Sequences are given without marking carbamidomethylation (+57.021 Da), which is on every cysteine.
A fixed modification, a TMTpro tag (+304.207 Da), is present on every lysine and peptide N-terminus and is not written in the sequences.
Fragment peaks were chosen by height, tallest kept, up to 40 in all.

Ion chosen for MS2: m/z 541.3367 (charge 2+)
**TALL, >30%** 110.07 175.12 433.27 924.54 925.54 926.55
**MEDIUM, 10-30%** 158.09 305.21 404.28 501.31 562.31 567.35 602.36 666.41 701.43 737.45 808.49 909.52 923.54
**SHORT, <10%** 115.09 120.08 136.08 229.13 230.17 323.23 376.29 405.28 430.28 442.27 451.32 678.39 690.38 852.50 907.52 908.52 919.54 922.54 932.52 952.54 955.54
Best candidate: VYVAAVR (99%)
PTMs: only the fixed ones | Theoretical neutral mass: 1080.6616 Da | Precursor error: -2.6 ppm | Explained intensity: 28% | Bonds covered: 6 of 6 | Observed mass: 1080.659 Da | Order not shown by the fragments: none
Identified fragments: Imm-Y (136.08) | y1-NH3+ (158.09) | y1+ (175.12) | intact tag (305.21) | a1+ (376.29) | b1+ (404.28) | b2+ (567.35) | b3+ (666.41) | y6+ (678.39) | b4+ (737.45) | b5+ (808.49)

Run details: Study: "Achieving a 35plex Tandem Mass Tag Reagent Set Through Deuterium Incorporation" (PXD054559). The origin of the sample is Homo sapiens. Conditions of this sample: material: cells. The digest was prepared with trypsin. Fragmentation technique: HCD.